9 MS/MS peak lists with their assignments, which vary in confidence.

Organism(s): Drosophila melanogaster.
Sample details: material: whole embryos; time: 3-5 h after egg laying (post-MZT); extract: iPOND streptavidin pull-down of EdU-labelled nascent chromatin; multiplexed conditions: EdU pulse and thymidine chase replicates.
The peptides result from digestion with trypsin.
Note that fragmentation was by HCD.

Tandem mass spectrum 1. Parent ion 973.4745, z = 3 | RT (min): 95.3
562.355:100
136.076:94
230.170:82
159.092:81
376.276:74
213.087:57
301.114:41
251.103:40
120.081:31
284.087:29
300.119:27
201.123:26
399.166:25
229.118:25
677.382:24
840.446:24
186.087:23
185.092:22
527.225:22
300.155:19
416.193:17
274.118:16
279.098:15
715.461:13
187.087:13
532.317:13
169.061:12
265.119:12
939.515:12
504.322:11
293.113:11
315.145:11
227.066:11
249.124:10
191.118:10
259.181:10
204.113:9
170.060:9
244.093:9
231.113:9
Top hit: GQDLAFTLSPDWQIDYEVYDWK(+229.16) - good, 90%
Chemical formula: C134[13C]4H193N28[15N]O41
Monoisotopic mass: 2917.4013 Da
Share of listed intensity explained: 88%
Protein match: Elongation factor 1-gamma (eEF1gamma, Q9NJH0)
Position in protein: 374-395
Fragment assignments:
562.355:100 y2
136.076:94 Imm-Y
230.170:82 whole tag
159.092:81 Imm-W
376.276:74 y1
213.087:57 int. PD
301.114:41 b3
251.103:40 int. DY-CO
120.081:31 Imm-F
284.087:29 b3-NH3
300.119:27 int. SPD
201.123:26 int. LS
399.166:25 int. PDW
229.118:25 int. DL
677.382:24 y3
840.446:24 y4
186.087:23 b2
185.092:22 int. SP
527.225:22 int. PDWQ
300.155:19 int. DLA
416.193:17 ?
274.118:16 ?
279.098:15 int. DY
715.461:13 ?
187.087:13 ?
532.317:13 ?
169.061:12 b2-NH3
265.119:12 int. YE-CO
939.515:12 y5
504.322:11 ?
293.113:11 int. YE
315.145:11 int. WQ
227.066:11 ?
249.124:10 int. FT
191.118:10 ?
259.181:10 ?
204.113:9 ?
170.060:9 ?
244.093:9 int. QD
231.113:9 int. FT-H2O

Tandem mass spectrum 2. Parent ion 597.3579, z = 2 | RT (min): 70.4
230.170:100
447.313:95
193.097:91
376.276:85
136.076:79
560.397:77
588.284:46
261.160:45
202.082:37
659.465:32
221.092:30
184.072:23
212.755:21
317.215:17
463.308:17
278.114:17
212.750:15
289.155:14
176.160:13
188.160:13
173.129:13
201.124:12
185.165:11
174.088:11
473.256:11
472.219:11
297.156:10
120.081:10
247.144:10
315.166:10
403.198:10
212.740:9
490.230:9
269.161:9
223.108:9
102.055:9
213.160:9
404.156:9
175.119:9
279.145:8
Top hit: GYNSLVLAK(+229.16) - firm, 99%
Chemical formula: C52[13C]4H93N12[15N]O15
Monoisotopic mass: 1192.7019 Da
Share of listed intensity explained: 70%
Protein match: JIL-1 anchoring and stabilizing protein, isoform A (Jasper, Q9VAA9)
Position in protein: 456-464
Fragment assignments:
230.170:100 whole tag
447.313:95 y2
193.097:91 a2
376.276:85 y1
136.076:79 Imm-Y
560.397:77 y3
588.284:46 ?
261.160:45 ?
202.082:37 int. NS
659.465:32 y4
221.092:30 b2
184.072:23 int. NS-H2O
212.755:21 ?
317.215:17 ?
463.308:17 ?
278.114:17 int. YN
212.750:15 ?
289.155:14 ?
176.160:13 ?
188.160:13 ?
173.129:13 int. SL-CO
201.124:12 int. SL
185.165:11 int. LV-CO
174.088:11 int. NS-CO
473.256:11 ?
472.219:11 ?
297.156:10 int. NSL-H2O
120.081:10 ?
247.144:10 ?
315.166:10 int. NSL
403.198:10 ?
212.740:9 ?
490.230:9 ?
269.161:9 ?
223.108:9 ?
102.055:9 ?
213.160:9 int. LV
404.156:9 b4-H2O
175.119:9 ?
279.145:8 ?

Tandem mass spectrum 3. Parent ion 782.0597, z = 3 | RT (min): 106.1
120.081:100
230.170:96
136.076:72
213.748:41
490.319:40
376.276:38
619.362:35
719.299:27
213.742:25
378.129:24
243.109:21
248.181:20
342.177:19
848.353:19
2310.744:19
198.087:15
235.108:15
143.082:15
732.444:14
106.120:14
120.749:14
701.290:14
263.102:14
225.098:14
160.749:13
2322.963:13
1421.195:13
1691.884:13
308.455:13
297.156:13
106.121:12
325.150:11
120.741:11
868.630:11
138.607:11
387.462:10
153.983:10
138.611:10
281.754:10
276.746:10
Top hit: QNVFDDFQAAAEYLIENK(+229.16) - good, 90%
Chemical formula: C103[13C]4H159N24[15N]O34
Monoisotopic mass: 2343.1586 Da
Share of listed intensity explained: 65%
Fragment assignments:
120.081:100 Imm-F
230.170:96 whole tag
136.076:72 Imm-Y
213.748:41 ?
490.319:40 y2
376.276:38 y1
619.362:35 y3
719.299:27 b6
213.742:25 ?
378.129:24 int. FDD
243.109:21 b2
248.181:20 ?
342.177:19 b3
848.353:19 b7-H2O
2310.744:19 ?
198.087:15 ?
235.108:15 int. FD-CO
143.082:15 int. AA
732.444:14 y4
106.120:14 ?
120.749:14 ?
701.290:14 b6-H2O
263.102:14 int. FD
225.098:14 b2-H2O
160.749:13 ?
2322.963:13 ?
1421.195:13 ?
1691.884:13 ?
308.455:13 ?
297.156:13 ?
106.121:12 ?
325.150:11 b3-NH3
120.741:11 ?
868.630:11 ?
138.607:11 ?
387.462:10 ?
153.983:10 ?
138.611:10 ?
281.754:10 ?
276.746:10 ?

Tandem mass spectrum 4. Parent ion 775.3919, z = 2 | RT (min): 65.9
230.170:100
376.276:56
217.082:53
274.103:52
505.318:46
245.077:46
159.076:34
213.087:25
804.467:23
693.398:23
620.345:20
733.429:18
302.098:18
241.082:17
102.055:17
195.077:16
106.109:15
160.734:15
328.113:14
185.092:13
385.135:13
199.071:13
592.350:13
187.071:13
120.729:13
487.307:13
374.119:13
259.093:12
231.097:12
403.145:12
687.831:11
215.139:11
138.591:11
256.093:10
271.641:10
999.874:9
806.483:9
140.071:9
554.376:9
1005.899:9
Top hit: SADEETIALDEK(+229.16) - firm, 99%
Chemical formula: C62[13C]4H109N14[15N]O27
Monoisotopic mass: 1548.7722 Da
Share of listed intensity explained: 50%
Fragment assignments:
230.170:100 whole tag
376.276:56 y1
217.082:53 ?
274.103:52 b3
505.318:46 y2
245.077:46 ?
159.076:34 b2
213.087:25 ?
804.467:23 y5
693.398:23 ?
620.345:20 y3
733.429:18 y4
302.098:18 ?
241.082:17 ?
102.055:17 Imm-E
195.077:16 ?
106.109:15 ?
160.734:15 ?
328.113:14 ?
185.092:13 ?
385.135:13 b4-H2O
199.071:13 ?
592.350:13 ?
187.071:13 ?
120.729:13 ?
487.307:13 y2-H2O
374.119:13 int. DEE
259.093:12 ?
231.097:12 ?
403.145:12 b4
687.831:11 ?
215.139:11 ?
138.591:11 ?
256.093:10 b3-H2O
271.641:10 ?
999.874:9 ?
806.483:9 ?
140.071:9 ?
554.376:9 ?
1005.899:9 ?

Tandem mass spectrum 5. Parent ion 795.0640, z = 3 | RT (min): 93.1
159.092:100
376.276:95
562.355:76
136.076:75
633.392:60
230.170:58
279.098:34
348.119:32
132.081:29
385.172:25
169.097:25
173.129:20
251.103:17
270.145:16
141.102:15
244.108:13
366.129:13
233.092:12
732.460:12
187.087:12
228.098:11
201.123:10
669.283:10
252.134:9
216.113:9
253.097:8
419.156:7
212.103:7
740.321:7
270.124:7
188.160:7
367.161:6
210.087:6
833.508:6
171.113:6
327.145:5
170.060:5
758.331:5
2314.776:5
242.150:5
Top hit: YDSAPATDGSGTALGWTVAWK(+229.16) - good, 90%
Chemical formula: C105[13C]4H160N25[15N]O34
Monoisotopic mass: 2382.1695 Da
Share of listed intensity explained: 84%
Protein match: Streptavidin (P22629)
Position in protein: 84-104
Fragment assignments:
159.092:100 Imm-W
376.276:95 y1
562.355:76 y2
136.076:75 Imm-Y
633.392:60 y3
230.170:58 whole tag
279.098:34 b2
348.119:32 b3-H2O
132.081:29 ?
385.172:25 int. PATD
169.097:25 int. AP
173.129:20 int. TV-CO
251.103:17 a2
270.145:16 int. PAT
141.102:15 int. AP-CO
244.108:13 int. GW
366.129:13 b3
233.092:12 ?
732.460:12 y4
187.087:12 ?
228.098:11 ?
201.123:10 int. TV
669.283:10 ?
252.134:9 int. PAT-H2O
216.113:9 int. GW-CO
253.097:8 ?
419.156:7 b4-H2O
212.103:7 ?
740.321:7 ?
270.124:7 ?
188.160:7 ?
367.161:6 ?
210.087:6 ?
833.508:6 y5
171.113:6 int. LG
327.145:5 ?
170.060:5 ?
758.331:5 ?
2314.776:5 ?
242.150:5 int. ALG

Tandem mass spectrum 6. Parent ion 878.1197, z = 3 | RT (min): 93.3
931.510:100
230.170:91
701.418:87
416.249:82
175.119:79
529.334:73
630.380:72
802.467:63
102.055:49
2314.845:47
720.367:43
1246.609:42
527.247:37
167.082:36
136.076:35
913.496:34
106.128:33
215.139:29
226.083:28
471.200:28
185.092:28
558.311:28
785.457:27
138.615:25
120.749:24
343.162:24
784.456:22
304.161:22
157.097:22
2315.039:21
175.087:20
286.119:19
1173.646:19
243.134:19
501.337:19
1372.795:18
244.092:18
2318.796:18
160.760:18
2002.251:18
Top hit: (+229.16)-WLTATELENVPSLNDITW(+15.99)ER - fair, 70%
Fragment assignments:
931.510:100 b6
230.170:91 whole tag
701.418:87 b4
416.249:82 b1
175.119:79 y1
529.334:73 b2
630.380:72 b3
802.467:63 b5
102.055:49 Imm-E
2314.845:47 ?
720.367:43 y5
1246.609:42 y10
527.247:37 int. PSLND
167.082:36 int. PS-H2O
136.076:35 ?
913.496:34 b6-H2O
106.128:33 ?
215.139:29 int. LT
226.083:28 int. EN-H2O
471.200:28 ?
185.092:28 int. PS
558.311:28 ?
785.457:27 ?
138.615:25 ?
120.749:24 ?
343.162:24 int. ENV
784.456:22 b5-H2O
304.161:22 y2
157.097:22 int. PS-CO
2315.039:21 ?
175.087:20 ?
286.119:19 ?
1173.646:19 b8
243.134:19 int. EL
501.337:19 a2
1372.795:18 ?
244.092:18 int. EN
2318.796:18 ?
160.760:18 ?
2002.251:18 ?

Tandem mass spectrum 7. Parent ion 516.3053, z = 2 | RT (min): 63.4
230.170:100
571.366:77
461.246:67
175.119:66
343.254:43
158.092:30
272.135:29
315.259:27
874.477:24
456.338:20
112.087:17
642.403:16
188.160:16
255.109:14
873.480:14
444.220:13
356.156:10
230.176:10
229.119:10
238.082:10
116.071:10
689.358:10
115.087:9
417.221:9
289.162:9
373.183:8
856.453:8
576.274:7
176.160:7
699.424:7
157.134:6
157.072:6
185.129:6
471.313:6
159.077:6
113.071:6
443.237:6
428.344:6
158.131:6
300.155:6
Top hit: (+229.16)-LIDATNR - good, 90%
Chemical formula: C41[13C]4H79N12[15N]O14
Monoisotopic mass: 1030.5974 Da
Share of listed intensity explained: 75%
Fragment assignments:
230.170:100 whole tag
571.366:77 b3
461.246:67 y4
175.119:66 y1
343.254:43 b1
158.092:30 y1-NH3
272.135:29 y2-NH3
315.259:27 a1
874.477:24 ?
456.338:20 b2
112.087:17 Imm-R-NH3
642.403:16 b4
188.160:16 ?
255.109:14 ?
873.480:14 ?
444.220:13 y4-NH3
356.156:10 ?
230.176:10 ?
229.119:10 int. ID
238.082:10 ?
116.071:10 ?
689.358:10 y6
115.087:9 ?
417.221:9 ?
289.162:9 y2
373.183:8 y3-NH3
856.453:8 ?
576.274:7 y5
176.160:7 ?
699.424:7 ?
157.134:6 ?
157.072:6 ?
185.129:6 ?
471.313:6 ?
159.077:6 ?
113.071:6 ?
443.237:6 y4-H2O
428.344:6 a2
158.131:6 ?
300.155:6 int. IDA

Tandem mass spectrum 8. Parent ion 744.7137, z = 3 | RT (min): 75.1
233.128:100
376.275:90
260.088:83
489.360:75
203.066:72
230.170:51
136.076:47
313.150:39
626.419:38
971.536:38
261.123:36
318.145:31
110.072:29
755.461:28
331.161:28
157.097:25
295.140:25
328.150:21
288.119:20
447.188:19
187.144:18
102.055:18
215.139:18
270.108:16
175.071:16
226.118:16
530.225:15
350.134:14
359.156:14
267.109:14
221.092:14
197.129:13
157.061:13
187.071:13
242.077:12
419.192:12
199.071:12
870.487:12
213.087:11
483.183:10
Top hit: SDGVEIPYGETITDEHLK(+229.16) - firm, 99%
Chemical formula: C95[13C]4H155N22[15N]O35
Monoisotopic mass: 2231.1160 Da
Share of listed intensity explained: 86%
Protein match: Poly [ADP-ribose] polymerase (Parp, P35875)
Position in protein: 947-964
Fragment assignments:
233.128:100 int. PY-CO
376.275:90 y1
260.088:83 b3
489.360:75 y2
203.066:72 b2
230.170:51 whole tag
136.076:47 Imm-Y
313.150:39 ?
626.419:38 y3
971.536:38 y6
261.123:36 int. PY
318.145:31 int. PYG
110.072:29 Imm-H
755.461:28 y4
331.161:28 a4
157.097:25 int. GV
295.140:25 ?
328.150:21 ?
288.119:20 int. GET
447.188:19 int. PYGE
187.144:18 int. TI-CO
102.055:18 Imm-E
215.139:18 int. TI
270.108:16 int. GET-H2O
175.071:16 a2
226.118:16 ?
530.225:15 ?
350.134:14 int. YGE
359.156:14 b4
267.109:14 int. EH
221.092:14 int. YG
197.129:13 int. TI-H2O
157.061:13 ?
187.071:13 int. GE
242.077:12 b3-H2O
419.192:12 ?
199.071:12 ?
870.487:12 y5
213.087:11 ?
483.183:10 int. TDEH

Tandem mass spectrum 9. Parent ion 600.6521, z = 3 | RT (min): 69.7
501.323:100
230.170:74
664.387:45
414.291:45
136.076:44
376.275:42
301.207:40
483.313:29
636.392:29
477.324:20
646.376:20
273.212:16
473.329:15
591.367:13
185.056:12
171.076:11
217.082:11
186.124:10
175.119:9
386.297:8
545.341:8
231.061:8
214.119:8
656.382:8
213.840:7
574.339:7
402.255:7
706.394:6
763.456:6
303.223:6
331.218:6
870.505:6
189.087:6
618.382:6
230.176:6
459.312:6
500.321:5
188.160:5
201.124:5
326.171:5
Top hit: (+229.16)-ALSYVTDDDNTK(+229.16) - firm, 99%
Chemical formula: C72[13C]8H128N16[15N]2O28
Monoisotopic mass: 1798.9355 Da
Share of listed intensity explained: 83%
Protein match: Importin subunit alpha (Pen, P52295)
Position in protein: 263-274
Fragment assignments:
501.323:100 b3
230.170:74 whole tag
664.387:45 b4
414.291:45 b2
136.076:44 Imm-Y
376.275:42 y1
301.207:40 b1
483.313:29 b3-H2O
636.392:29 a4
477.324:20 y2
646.376:20 b4-H2O
273.212:16 a1
473.329:15 a3
591.367:13 y3
185.056:12 ?
171.076:11 ?
217.082:11 int. TD
186.124:10 ?
175.119:9 ?
386.297:8 a2
545.341:8 ?
231.061:8 int. DD
214.119:8 ?
656.382:8 ?
213.840:7 ?
574.339:7 y3-NH3
402.255:7 ?
706.394:6 y4
763.456:6 b5
303.223:6 ?
331.218:6 ?
870.505:6 ?
189.087:6 int. TD-CO
618.382:6 ?
230.176:6 ?
459.312:6 y2-H2O
500.321:5 ?
188.160:5 ?
201.124:5 int. LS
326.171:5 ?